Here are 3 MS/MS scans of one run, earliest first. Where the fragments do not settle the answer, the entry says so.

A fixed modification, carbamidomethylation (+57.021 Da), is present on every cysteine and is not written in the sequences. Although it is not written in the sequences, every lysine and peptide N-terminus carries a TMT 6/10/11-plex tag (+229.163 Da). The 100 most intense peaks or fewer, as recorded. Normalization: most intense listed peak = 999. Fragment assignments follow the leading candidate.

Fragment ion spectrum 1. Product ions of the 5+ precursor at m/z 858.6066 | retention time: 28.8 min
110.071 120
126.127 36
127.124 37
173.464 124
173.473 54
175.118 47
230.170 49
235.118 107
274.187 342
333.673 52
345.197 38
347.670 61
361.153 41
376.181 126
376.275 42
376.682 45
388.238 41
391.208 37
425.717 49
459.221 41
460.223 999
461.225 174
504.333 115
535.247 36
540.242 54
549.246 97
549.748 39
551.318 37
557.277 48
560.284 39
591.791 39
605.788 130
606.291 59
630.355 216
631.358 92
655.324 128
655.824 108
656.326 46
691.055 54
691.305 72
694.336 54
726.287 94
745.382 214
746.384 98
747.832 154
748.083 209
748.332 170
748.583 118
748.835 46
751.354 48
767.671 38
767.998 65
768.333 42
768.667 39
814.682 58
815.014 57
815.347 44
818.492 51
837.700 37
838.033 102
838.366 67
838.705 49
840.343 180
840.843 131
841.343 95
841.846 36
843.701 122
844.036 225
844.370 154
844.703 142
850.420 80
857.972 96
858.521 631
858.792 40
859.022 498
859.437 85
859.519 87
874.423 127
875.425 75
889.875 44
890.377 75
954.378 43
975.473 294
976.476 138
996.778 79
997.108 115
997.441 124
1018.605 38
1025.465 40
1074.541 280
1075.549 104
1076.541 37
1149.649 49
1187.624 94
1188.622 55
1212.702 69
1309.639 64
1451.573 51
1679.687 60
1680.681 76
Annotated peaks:
- 110.071: immonium H
- 126.127: tag reporter
- 127.124: tag reporter
- 175.118: y1+
- 230.170: intact tag
- 235.118: int. PH
- 274.187: y2+
- 345.197: b1+
- 347.670: b4++
- 361.153: int. SCI
- 376.181: b5++
- 376.682: b5++ 13C
- 391.208: int. PHGV
- 425.717: b6++
- 460.223: b2+
- 461.225: b2+ 13C
- 540.242: b8-H2O++
- 549.246: b8++
- 549.748: b8++ 13C
- 557.277: b3+
- 605.788: b9++
- 606.291: b9++ 13C
- 630.355: y6+
- 631.358: y6+ 13C
- 655.324: b10++
- 655.824: b10++ 13C
- 656.326: b10++ 13C2
- 694.336: b4+
- 745.382: y7+
- 746.384: y7+ 13C
- 751.354: b5+
- 850.420: b6+
- 874.423: y8+
- 875.425: y8+ 13C
- 975.473: y9+
- 976.476: y9+ 13C
- 996.778: b24+++
- 997.108: b24+++ 13C
- 997.441: b24+++ 13C2
- 1074.541: y10+
- 1075.549: y10+ 13C
- 1187.624: y11+
- 1188.622: y11+ 13C
- 1309.639: b10+
Peptide candidates:
- DDPHGVSCIVPMCTHVDQTEHDLDIIVTEN[Deamidated]GLADVR via the M+1 peak	highly likely, 90%

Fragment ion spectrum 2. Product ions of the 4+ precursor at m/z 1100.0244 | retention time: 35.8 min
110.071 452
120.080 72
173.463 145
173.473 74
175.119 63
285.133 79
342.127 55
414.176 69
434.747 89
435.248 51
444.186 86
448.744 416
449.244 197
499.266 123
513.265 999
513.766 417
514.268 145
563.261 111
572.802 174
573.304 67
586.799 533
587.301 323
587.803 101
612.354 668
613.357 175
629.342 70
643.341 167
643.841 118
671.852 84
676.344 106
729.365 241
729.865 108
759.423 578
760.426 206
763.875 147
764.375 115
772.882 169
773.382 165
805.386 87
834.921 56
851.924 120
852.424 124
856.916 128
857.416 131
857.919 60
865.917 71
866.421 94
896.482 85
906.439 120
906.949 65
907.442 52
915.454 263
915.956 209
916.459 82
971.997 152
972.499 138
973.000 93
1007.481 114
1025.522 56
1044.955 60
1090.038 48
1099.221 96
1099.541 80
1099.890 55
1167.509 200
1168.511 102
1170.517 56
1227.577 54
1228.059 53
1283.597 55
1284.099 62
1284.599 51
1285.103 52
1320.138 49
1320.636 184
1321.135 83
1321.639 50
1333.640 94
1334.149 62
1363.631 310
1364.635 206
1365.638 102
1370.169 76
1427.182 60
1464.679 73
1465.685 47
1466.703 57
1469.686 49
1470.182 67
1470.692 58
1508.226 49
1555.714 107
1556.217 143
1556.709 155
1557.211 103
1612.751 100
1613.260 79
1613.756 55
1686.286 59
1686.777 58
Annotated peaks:
- 110.071: immonium H
- 120.080: immonium F
- 175.119: y1+
- 285.133: int. FH
- 342.127: int. PED
- 414.176: int. FHE
- 448.744: b6++
- 449.244: b6++ 13C
- 513.265: b7++
- 513.766: b7++ 13C
- 514.268: b7++ 13C2
- 563.261: y5+
- 586.799: b8++
- 587.301: b8++ 13C
- 587.803: b8++ 13C2
- 612.354: b4+
- 613.357: b4+ 13C
- 643.341: b9++
- 643.841: b9++ 13C
- 671.852: b10++
- 676.344: y6+
- 729.365: b11++
- 729.865: b11++ 13C
- 759.423: b5+
- 760.426: b5+ 13C
- 763.875: b12-H2O++
- 764.375: b12-H2O++ 13C
- 772.882: b12++
- 773.382: b12++ 13C
- 805.386: y7+
- 856.916: b13-H2O++
- 857.416: b13-H2O++ 13C
- 857.919: b13-H2O++ 13C2
- 865.917: b13++
- 866.421: b13++ 13C
- 896.482: b6+
- 906.439: y8+
- 907.442: y8+ 13C
- 915.454: b14++
- 915.956: b14++ 13C
- 916.459: b14++ 13C2
- 971.997: b15++
- 972.499: b15++ 13C
- 973.000: b15++ 13C2
- 1007.481: y9+
- 1025.522: b7+
- 1044.955: y18-NH3++
- 1167.509: y10+
- 1168.511: y10+ 13C
- 1170.517: y20++
- 1283.597: y22++
- 1284.099: y22++ 13C
- 1284.599: y22++ 13C2
- 1285.103: y22++ 13C3
- 1363.631: y12+
- 1364.635: y12+ 13C
- 1365.638: y12+ 13C2
- 1464.679: y13+
- 1465.685: y13+ 13C
- 1469.686: y25++
- 1470.182: y25++ 13C
- 1470.692: y25++ 13C2
- 1555.714: y27++
- 1556.217: y27++ 13C
- 1556.709: y27++ 13C2
- 1557.211: y27++ 13C3
Peptide candidates:
- GPIDFHEFIGDSWVILFSHPEDYTPVCTTELGEMAR via the M+2 peak	almost certain, 99%

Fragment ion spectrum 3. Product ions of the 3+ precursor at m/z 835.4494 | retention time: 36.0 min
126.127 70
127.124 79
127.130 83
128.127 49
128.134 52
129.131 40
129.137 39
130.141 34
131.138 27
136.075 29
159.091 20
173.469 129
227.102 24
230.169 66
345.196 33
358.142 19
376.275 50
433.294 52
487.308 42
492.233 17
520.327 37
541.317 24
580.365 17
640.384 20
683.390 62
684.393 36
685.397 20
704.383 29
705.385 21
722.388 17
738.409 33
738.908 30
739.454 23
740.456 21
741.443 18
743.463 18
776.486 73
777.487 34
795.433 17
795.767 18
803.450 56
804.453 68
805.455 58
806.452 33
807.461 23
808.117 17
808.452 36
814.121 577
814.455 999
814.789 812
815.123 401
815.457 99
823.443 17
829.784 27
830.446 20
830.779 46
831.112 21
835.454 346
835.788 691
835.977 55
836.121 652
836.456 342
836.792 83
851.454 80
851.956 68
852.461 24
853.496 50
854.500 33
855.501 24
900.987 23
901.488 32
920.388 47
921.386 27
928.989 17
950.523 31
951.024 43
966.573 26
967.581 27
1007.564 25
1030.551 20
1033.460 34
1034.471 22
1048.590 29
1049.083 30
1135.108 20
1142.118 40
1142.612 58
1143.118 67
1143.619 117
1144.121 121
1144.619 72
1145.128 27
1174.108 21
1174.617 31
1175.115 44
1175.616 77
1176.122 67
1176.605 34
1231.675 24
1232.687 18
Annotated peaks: none made
Peptide candidates: not identified

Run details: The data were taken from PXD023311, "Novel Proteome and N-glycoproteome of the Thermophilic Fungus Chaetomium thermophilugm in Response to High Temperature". Sample source (organism): Thermochaetoides thermophila. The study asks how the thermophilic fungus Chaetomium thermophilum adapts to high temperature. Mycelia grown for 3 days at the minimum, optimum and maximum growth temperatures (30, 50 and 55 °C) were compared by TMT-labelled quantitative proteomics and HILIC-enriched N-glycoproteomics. Sample details: strain: CGMCC 3.17990; material: mycelium; medium: CCM medium; time: 3 days growth; temperature: 30, 50 and 55 °C mixed in one TMT set; fraction: 4. The digestion used trypsin. Instrument = Q Exactive Plus; fragmentation = HCD.